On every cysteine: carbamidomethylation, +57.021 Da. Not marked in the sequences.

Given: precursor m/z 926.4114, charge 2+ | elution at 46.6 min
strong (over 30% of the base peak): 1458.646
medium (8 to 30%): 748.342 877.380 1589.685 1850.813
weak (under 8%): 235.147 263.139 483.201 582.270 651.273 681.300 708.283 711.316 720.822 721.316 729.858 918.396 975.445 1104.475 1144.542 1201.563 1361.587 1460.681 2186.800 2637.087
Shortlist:
  VYMPCGPAVEPTCNTR, strong
Chemical formula: C77H122N22O25S3 | Theoretical neutral mass: 1850.8114 Da | Precursor error: -1.7 ppm | Bond coverage: 7 of 15 | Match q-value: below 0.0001 | Residues whose order the peaks leave open: V1-Y2, P7-V9, P11-R16
Annotation: a2+ at 235.147, b2+ at 263.139, internal-PCGPA at 483.201, internal-PCGPAV at 582.270, y12++ at 681.300, b6+ at 708.283, y13-H2O++ at 720.822, y13-NH3++ at 721.316, y6+ at 748.342, y7+ at 877.380, b9+ at 975.445, b10+ at 1104.475, y10+ at 1144.542, y11+ at 1201.563, y12+ at 1361.587, y13+ at 1458.646, y14+ at 1589.685

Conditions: The study characterises the proteome of rainbow trout coelomic fluid and looks for proteins that explain why salmonid eggs stay viable after ovulation. Coelomic fluid from three salmonid species was compared with ovarian fluid from non-salmonid fishes. Rainbow trout coelomic fluid was also fractionated by gel filtration and anion exchange, and the fractions that preserved egg viability were analysed. Proteins were digested with trypsin. Measurements were performed with timsTOF Pro as the instrument.